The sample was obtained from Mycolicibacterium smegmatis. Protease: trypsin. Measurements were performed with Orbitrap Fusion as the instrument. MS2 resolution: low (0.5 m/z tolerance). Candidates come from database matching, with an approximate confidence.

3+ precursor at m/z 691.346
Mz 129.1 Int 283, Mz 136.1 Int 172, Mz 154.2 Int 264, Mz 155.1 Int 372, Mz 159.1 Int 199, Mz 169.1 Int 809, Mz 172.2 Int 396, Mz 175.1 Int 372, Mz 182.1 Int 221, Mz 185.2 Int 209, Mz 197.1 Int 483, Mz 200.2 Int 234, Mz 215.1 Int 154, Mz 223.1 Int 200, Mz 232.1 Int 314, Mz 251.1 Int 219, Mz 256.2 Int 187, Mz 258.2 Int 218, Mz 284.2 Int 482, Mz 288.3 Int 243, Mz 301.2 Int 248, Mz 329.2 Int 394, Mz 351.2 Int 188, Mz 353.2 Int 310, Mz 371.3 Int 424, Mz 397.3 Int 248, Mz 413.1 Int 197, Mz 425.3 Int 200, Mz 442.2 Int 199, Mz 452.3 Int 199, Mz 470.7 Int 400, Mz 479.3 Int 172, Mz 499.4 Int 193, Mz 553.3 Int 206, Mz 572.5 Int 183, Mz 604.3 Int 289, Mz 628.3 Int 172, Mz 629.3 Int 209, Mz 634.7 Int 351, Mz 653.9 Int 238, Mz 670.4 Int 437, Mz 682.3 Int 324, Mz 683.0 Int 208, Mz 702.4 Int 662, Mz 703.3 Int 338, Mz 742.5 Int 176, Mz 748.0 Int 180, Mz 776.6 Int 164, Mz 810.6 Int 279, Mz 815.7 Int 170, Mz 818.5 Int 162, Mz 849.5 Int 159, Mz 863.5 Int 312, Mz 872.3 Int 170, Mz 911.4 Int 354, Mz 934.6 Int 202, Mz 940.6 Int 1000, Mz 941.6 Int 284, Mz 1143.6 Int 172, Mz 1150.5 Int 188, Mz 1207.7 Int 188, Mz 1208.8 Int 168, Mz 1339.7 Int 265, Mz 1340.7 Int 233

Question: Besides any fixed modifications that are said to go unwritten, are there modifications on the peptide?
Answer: Yes. What should be reported: oxidation on M12.

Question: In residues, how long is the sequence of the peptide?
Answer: Number of residues: 18.

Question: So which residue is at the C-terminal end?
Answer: R = arginine.

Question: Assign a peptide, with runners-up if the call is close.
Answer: QAPVSSVPVSYM[Oxidation]QEQHLR
Estimated probability: 99%

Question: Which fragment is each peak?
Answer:
940.6 → b17-H2O²⁺
702.4 → y11²⁺
172.2 → a2
175.1 → y1
682.3 → y5
604.3 → y9²⁺
810.6 → y6
288.3 → y2
653.9 → y10²⁺
200.2 → b2
182.1 → b2-H2O
553.3 → y4
934.6 → b10-H2O
425.3 → y3
1207.7 → y9
136.1 → imm. Y
479.3 → y7²⁺
815.7 → b15-H2O²⁺
1208.8 → y9+i

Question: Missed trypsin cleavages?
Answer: There are none.

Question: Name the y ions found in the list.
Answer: y1, y2, y3, y4, y5, y6, y7, y9, y10 and y11.

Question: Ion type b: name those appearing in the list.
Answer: b2.